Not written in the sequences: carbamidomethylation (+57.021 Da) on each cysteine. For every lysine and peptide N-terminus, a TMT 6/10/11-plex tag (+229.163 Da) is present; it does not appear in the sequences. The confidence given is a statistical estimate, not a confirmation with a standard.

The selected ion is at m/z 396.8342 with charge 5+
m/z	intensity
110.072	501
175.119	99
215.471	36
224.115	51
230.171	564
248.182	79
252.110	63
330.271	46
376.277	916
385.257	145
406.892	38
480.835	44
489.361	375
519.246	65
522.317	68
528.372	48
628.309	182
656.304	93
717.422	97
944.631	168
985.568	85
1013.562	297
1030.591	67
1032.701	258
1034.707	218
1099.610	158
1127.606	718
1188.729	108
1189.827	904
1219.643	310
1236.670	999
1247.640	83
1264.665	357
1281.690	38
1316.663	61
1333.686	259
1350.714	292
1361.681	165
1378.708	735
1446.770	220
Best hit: ECHKNHNILK (high)
Modified residues: only the fixed ones
Precursor mass error: +0.1 ppm
Protein match: COX assembly mitochondrial protein 2 homolog (CMC2, Q9NRP2)
Protein positions: 23-32
Organism: Homo sapiens
Order not shown by the fragments: E1-C2
Marked peaks: 110.072 (imm. H), 224.115 (int(NH-CO)), 230.171 (intact tag), 252.110 (int(NH)), 376.277 (y1+), 489.361 (y2+), 519.246 (b2+), 628.309 (a3+), 656.304 (b3+), 985.568 (a4+), 1013.562 (b4+), 1099.610 (a5+), 1127.606 (b5+), 1236.670 (a6+), 1247.640 (b6-NH3+), 1264.665 (b6+), 1350.714 (a7+), 1361.681 (b7-NH3+), 1378.708 (b7+)

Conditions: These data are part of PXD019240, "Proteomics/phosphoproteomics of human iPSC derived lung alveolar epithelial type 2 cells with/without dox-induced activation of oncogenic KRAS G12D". organism=Homo sapiens. Recorded for this sample: strain: iPSC line with NKX2-1 GFP and SFTPC tdTomato reporters; material: iPSC-derived alveolar epithelial type 2 cells; genotype: doxycycline-inducible KRAS G12D in AAVS1; extract: whole proteome; tmt mix: doxycycline vs vehicle. The digestion used trypsin. Note that the instrument was Q Exactive HF-X. Fragments with a clear isotope pattern were recalculated as singly charged ions.